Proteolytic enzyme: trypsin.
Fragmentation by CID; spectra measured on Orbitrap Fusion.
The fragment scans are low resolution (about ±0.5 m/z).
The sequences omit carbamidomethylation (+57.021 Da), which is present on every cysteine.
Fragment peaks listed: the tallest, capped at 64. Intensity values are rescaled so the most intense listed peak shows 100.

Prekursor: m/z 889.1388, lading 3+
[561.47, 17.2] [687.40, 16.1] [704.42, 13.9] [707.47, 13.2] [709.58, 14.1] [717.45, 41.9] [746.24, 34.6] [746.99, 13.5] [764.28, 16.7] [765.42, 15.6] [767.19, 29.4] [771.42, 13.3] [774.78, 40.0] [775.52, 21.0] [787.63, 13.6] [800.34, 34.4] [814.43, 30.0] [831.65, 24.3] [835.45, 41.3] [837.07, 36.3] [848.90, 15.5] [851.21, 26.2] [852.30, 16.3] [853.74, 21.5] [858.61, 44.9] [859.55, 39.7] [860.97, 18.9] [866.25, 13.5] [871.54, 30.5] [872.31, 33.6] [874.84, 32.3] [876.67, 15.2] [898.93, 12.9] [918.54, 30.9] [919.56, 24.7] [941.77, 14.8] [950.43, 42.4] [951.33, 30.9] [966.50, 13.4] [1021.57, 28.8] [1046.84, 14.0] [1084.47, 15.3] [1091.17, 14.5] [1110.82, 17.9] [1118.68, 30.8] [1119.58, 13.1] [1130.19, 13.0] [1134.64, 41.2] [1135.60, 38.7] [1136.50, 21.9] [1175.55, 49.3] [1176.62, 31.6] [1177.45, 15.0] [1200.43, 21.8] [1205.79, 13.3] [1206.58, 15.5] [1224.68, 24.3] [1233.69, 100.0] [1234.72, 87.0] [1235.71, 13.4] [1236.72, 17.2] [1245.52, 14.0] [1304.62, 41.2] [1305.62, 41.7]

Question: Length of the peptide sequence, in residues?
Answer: The peptide has 24 residues.

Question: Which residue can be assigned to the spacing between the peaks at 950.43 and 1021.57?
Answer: The spacing of 71.14 matches alanine (A), whose residue mass is 71.04.

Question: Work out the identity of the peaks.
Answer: y8 (918.54); y10 +SL (1118.68); y11 +G (1175.55); y12 +E (1304.62); y16^2 (858.61); b7 (835.45); b8 +D (950.43); b9 +A (1021.57); b10 +L (1134.64); b11 +V (1233.69); b13^2 +KE (746.24); b16^2 +GSL (874.84); b19^2 +SQE (1046.84); b22^2 +EVQ (1224.68); b8 isotope (951.33); y10 isotope (1119.58); y11 isotope (1176.62); b11 isotope (1234.72); y12 isotope (1305.62)

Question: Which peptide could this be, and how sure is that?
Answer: TTRELYADALVKEGSLSQEEVQAK
Match confidence: 0.99

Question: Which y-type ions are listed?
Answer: y8, y10, y11, y12 and y16.

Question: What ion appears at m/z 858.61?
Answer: Peak m/z 858.61 -> y16^2: the last 16 residues (ALVKEGSLSQEEVQAK), charge 2+.

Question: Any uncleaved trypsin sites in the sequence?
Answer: Yes, 2: after R3 and K12.